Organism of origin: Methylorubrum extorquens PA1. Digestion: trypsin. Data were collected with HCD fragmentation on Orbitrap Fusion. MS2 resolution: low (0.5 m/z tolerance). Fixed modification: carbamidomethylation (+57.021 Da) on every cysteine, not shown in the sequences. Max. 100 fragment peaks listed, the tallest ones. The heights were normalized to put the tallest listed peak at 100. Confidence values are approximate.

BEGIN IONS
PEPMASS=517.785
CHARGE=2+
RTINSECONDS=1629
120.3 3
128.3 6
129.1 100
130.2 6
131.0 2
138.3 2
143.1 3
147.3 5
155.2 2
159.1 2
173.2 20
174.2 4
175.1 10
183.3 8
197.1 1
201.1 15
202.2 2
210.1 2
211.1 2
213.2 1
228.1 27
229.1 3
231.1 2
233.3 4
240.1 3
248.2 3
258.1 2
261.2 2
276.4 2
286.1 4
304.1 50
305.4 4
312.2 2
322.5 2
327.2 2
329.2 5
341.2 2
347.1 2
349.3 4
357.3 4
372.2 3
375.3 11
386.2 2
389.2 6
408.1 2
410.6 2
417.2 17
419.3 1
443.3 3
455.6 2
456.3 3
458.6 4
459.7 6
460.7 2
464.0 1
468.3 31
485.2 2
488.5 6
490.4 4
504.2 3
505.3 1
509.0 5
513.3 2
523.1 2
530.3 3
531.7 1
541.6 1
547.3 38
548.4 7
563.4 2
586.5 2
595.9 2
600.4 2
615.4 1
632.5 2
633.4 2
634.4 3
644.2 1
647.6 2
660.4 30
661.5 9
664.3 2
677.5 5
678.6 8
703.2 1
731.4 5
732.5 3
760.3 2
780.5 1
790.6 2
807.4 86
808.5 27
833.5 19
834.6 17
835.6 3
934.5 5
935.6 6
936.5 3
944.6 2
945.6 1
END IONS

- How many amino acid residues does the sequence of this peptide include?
  Its length is 9 residues.

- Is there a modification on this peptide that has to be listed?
  No.

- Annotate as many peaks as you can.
  807.4: y7
304.1: y2
547.3: y5
468.3: y8²⁺
660.4: y6
808.5: y7 iso1
228.1: b2
375.3: b3
175.1: y1
661.5: y6 iso1
548.4: y5 iso1
488.5: b4
935.6: y8
731.4: b7
357.3: b3-H2O
490.4: y4
286.1: y2-H2O
120.3: immonium F
936.5: y8 iso1
530.3: y5-NH3
211.1: b2-NH3

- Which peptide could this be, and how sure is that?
  VKFLGADER
Match probability: 0.99

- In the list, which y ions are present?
  y1, y2, y4, y5, y6, y7 and y8.